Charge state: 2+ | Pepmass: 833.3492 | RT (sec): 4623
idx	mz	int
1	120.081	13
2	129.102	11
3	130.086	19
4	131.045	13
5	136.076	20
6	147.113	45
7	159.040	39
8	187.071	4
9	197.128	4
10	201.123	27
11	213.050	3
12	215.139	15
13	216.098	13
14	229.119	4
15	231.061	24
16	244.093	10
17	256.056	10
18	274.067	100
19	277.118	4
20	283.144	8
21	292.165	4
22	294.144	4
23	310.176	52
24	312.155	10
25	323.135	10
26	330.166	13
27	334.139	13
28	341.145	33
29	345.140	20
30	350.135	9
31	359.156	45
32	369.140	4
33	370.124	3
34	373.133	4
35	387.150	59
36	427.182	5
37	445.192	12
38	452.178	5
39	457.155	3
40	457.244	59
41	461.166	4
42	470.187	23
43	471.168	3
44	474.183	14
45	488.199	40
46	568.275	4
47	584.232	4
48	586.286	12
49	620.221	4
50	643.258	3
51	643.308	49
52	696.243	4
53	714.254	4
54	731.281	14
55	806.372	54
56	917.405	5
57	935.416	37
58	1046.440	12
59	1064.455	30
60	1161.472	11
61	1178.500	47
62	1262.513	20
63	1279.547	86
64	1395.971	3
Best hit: (carb)-DDITNEEYGEFYK
Probability correct: 0.99
Modifications: carbamylation on the N-terminus; Precursor mass error: -0.2 ppm; From protein: Heat shock protein HSP 90-alpha (HSP90AA1, P07900); Organism: Homo sapiens; Measured neutral mass: 1664.684 Da
Ions assigned: 120.081 [imm F], 129.102 [y1-H2O], 130.086 [y1-NH3], 131.045 [a1], 136.076 [imm Y], 147.113 [y1], 159.040 [b1], 187.071 [internal-GE], 197.128 [internal-IT-H2O], 201.123 [internal-DI-CO], 215.139 [internal-IT], 216.098 [internal-TN], 229.119 [internal-DI], 244.093 [internal-NE], 256.056 [b2-H2O], 274.067 [b2], 277.118 [internal-EF], 292.165 [y2-H2O], 310.176 [y2], 312.155 [internal-DIT-H2O], 330.166 [internal-DIT], 334.139 [internal-GEF], 345.140 [internal-TNE], 350.135 [internal-EYG], 359.156 [a3], 369.140 [b3-H2O], 373.133 [internal-NEE], 387.150 [b3], 457.244 [y3], 470.187 [b4-H2O], 474.183 [internal-TNEE], 488.199 [b4], 568.275 [y4-H2O], 584.232 [b5-H2O], 586.286 [y4], 643.308 [y5], 714.254 [b6-NH3], 731.281 [b6], 806.372 [y6], 917.405 [y7-H2O], 935.416 [y7], 1046.440 [y8-H2O], 1064.455 [y8], 1161.472 [y9-NH3], 1178.500 [y9], 1262.513 [y10-NH3], 1279.547 [y10]

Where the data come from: The sample was prepared from Homo sapiens. Metastatic castration resistant prostate cancer tissues obtained at rapid autopsy were profiled by phosphoproteomics and integrated with mutational and transcriptomic data to infer activated kinases and signaling networks per patient. Patient pathway profiles were compared with prostate cancer cell lines such as 22Rv1. The sample: method: Q Exactive. These are HCD spectra.